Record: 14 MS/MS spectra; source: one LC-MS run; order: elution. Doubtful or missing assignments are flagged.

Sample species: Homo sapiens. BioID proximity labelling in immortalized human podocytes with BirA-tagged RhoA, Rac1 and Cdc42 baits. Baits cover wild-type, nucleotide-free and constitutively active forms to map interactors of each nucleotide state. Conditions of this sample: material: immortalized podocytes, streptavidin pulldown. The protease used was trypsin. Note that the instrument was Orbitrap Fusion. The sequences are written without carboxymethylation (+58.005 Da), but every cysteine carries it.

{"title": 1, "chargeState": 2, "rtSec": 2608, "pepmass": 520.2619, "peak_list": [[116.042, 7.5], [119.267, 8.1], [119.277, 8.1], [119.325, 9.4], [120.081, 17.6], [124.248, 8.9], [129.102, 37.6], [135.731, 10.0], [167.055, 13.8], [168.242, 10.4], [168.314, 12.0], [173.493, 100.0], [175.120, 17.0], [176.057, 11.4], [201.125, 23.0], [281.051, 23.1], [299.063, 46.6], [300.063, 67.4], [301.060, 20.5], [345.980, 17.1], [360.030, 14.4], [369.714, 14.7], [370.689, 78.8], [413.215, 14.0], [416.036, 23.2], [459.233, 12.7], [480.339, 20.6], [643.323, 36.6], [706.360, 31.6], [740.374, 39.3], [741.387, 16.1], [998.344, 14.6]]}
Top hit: no reliable match

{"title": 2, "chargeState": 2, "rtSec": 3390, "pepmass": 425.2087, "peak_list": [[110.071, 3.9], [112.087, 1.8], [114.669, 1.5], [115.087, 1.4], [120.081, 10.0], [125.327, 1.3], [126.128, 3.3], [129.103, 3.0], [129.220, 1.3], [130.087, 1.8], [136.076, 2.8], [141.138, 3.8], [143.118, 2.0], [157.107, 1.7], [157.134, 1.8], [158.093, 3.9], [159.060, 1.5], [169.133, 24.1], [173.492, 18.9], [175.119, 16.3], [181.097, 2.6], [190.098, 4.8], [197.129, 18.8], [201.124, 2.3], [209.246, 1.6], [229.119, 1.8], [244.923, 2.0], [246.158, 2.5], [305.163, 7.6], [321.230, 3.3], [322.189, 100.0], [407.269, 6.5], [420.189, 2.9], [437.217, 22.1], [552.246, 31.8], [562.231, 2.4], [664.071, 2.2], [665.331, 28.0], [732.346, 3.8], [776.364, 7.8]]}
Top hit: not identified

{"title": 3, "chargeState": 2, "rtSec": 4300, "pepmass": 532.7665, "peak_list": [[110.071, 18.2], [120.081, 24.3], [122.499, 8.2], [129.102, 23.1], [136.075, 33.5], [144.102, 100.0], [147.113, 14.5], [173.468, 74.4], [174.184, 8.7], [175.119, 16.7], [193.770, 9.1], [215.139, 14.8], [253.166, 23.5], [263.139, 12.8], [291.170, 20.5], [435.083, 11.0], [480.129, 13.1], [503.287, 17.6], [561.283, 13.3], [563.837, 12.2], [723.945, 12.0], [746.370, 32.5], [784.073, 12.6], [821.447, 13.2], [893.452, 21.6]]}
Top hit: none found

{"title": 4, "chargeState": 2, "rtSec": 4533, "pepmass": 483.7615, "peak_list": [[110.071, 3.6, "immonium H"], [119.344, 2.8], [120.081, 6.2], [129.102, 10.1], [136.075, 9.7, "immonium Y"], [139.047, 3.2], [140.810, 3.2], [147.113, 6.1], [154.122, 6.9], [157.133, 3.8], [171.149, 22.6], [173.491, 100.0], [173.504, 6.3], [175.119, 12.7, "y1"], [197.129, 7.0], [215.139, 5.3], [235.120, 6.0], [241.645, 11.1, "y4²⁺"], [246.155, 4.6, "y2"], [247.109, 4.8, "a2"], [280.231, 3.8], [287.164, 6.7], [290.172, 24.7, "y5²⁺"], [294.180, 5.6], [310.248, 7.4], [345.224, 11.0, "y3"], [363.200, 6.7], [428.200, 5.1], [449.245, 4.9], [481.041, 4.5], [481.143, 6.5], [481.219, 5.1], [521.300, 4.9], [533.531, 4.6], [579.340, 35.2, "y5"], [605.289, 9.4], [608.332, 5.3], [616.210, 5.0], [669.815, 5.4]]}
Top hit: (pyro)-QYLPHVAR, 85%
Elemental formula: C45H67N13O11
Source protein: Surfeit locus protein 4 (SURF4, O15260)
Residues whose order the peaks leave open: Q1-L3

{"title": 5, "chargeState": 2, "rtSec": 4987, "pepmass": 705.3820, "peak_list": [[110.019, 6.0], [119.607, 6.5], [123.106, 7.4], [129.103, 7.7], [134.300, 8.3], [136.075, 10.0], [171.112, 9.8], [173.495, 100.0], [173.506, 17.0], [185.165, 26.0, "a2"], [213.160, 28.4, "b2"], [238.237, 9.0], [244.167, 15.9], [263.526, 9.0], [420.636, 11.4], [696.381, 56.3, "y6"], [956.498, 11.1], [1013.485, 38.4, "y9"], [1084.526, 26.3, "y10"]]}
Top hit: IVLAGCVPQAQPR, 90%
Elemental formula: C61H104N18O18S
Source protein: Threonylcarbamoyladenosine tRNA methylthiotransferase (CDKAL1, Q5VV42)
Residues whose order the peaks leave open: I1-V2, G5-V7, P8-R13

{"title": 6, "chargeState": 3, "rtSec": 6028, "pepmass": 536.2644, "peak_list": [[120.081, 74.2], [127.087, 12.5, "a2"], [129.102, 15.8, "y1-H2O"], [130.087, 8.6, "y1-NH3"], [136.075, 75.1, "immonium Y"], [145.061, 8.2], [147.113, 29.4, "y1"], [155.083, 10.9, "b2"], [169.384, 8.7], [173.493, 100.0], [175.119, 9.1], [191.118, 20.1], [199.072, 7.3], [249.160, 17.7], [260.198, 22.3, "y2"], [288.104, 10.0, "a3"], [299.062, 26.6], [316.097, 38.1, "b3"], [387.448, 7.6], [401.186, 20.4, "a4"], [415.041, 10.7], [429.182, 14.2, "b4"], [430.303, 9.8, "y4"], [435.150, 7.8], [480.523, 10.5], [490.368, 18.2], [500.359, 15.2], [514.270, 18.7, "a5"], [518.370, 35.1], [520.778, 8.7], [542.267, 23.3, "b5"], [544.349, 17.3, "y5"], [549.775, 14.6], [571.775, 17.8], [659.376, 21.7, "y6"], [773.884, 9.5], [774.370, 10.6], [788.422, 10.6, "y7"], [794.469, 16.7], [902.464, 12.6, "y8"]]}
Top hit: GPCIIYNEDNGIIK, 99%
Elemental formula: C70H111N17O24S
Source protein: Large ribosomal subunit protein uL4 (RPL4, P36578)
Residues whose order the peaks leave open: G1-P2, G11-I12

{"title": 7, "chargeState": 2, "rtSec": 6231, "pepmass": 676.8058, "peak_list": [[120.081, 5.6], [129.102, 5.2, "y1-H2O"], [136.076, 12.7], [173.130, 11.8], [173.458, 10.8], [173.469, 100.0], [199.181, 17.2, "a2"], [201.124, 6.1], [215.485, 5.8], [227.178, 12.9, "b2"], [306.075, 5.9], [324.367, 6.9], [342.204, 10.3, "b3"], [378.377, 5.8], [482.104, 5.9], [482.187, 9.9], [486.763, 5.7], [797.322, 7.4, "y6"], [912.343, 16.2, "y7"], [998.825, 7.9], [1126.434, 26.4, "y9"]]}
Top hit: ILDVDWCTSDK, 90%
Elemental formula: C58H89N13O22S
Source protein: WD repeat-containing protein 11 (WDR11, Q9BZH6)
Residues whose order the peaks leave open: W6-K11

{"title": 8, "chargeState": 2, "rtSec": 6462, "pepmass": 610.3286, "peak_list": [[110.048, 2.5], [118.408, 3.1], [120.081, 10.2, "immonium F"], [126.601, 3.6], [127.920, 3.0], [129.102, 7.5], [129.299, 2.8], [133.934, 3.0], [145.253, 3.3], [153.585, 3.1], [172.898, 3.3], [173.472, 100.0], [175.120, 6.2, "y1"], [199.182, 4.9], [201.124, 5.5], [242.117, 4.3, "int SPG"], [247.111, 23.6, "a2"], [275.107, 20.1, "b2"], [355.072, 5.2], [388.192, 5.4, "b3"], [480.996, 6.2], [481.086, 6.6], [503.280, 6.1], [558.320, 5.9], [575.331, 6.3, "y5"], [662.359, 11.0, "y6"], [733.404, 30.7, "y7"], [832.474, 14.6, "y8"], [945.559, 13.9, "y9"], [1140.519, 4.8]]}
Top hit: CILVASPGFVR, 99%
Elemental formula: C55H90N14O15S
Source protein: Protein pelota homolog (PELO, Q9BRX2)
Residues whose order the peaks leave open: C1-I2, P7-V10

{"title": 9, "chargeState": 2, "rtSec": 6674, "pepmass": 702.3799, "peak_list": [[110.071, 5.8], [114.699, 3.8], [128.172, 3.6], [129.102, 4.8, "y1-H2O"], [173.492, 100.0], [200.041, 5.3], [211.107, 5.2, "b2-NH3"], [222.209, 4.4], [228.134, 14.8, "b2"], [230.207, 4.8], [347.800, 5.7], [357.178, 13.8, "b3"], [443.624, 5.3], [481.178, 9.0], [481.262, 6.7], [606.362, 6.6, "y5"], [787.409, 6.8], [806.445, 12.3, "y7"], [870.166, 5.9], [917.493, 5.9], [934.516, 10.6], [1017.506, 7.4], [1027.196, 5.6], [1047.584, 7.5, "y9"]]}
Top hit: INELQAELQAFK, 90%
Elemental formula: C63H102N16O20
Source protein: Protein diaphanous homolog 3 (DIAPH3, Q9NSV4)
Residues whose order the peaks leave open: I1-N2, L4-Q5, A6-E7, L8-K12

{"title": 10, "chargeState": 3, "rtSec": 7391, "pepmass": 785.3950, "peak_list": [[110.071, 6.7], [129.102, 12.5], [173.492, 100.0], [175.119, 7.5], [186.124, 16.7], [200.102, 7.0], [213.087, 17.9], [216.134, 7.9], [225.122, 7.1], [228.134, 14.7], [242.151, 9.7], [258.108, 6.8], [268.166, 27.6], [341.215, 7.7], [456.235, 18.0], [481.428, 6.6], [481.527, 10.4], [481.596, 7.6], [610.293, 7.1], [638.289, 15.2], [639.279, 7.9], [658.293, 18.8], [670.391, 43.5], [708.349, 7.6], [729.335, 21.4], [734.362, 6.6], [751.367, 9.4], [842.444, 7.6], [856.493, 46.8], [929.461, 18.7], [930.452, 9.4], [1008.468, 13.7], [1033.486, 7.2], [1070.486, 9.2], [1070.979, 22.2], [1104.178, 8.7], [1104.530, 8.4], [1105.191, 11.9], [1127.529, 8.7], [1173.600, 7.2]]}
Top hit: none found

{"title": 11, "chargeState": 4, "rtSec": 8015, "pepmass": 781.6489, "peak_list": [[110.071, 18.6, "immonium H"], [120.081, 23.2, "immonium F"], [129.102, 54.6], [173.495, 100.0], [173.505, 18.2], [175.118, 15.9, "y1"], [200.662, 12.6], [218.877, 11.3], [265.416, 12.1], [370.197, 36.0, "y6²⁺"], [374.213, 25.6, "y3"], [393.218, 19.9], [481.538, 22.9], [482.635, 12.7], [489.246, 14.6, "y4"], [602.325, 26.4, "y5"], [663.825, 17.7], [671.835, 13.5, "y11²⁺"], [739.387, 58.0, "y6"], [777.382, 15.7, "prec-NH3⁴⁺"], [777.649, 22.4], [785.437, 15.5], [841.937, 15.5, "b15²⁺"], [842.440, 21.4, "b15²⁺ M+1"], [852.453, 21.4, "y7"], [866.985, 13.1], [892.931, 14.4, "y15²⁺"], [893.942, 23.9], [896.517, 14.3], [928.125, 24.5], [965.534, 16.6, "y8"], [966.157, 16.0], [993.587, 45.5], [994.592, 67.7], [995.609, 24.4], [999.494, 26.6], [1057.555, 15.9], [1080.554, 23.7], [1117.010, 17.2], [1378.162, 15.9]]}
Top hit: KTLLIVSHDQGFLDDVCTDIIHLDAQR, 90%
Elemental formula: C136H219N37O45S
Source protein: ATP-binding cassette sub-family F member 1 (ABCF1, Q8NE71)
Residues whose order the peaks leave open: K1-F12, L13-D15, C17-D19, A25-Q26

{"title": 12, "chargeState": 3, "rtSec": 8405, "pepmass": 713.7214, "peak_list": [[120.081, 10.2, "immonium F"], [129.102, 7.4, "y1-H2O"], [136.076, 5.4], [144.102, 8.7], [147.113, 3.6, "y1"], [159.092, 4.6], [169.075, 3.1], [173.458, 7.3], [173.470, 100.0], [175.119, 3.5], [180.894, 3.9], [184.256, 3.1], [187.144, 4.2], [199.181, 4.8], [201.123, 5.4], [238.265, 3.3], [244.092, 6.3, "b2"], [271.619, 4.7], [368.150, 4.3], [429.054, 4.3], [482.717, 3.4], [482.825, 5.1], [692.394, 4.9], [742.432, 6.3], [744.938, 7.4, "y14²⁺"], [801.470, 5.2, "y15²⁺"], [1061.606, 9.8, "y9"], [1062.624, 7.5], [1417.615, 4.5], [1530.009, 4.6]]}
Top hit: ENFFLGGVTLPLKDFNLSK, 90%
Elemental formula: C101H155N23O28
Source protein: Phosphatidylinositol 4-phosphate 3-kinase C2 domain-containing subunit alpha (PIK3C2A, O00443)
Residues whose order the peaks leave open: E1-N2, G6-L10, P11-S18

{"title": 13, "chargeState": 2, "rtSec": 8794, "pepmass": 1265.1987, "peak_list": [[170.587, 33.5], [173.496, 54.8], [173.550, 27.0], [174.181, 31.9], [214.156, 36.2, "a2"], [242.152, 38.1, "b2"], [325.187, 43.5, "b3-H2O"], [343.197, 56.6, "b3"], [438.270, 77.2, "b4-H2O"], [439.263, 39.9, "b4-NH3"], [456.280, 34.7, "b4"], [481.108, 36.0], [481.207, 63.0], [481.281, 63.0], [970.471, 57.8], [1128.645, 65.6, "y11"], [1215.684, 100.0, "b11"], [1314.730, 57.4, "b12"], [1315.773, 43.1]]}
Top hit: QITIIDSPSFIVSPLNSSSALALR, 90%
Elemental formula: C113H189N29O36
Source protein: Guanine nucleotide-binding protein-like 3 (GNL3, Q9BVP2)
Residues whose order the peaks leave open: Q1-I2, I5-I11, P14-R24

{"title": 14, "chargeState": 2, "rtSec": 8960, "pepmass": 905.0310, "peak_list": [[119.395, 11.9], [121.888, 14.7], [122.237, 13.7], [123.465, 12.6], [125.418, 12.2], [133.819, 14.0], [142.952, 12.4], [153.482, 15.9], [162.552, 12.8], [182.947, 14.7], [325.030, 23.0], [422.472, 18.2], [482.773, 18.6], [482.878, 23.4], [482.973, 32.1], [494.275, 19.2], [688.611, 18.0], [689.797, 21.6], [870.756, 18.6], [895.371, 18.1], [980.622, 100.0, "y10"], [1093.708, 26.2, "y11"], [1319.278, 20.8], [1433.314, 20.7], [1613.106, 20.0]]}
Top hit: ALSLCVALPPGLAVSVLK, 60%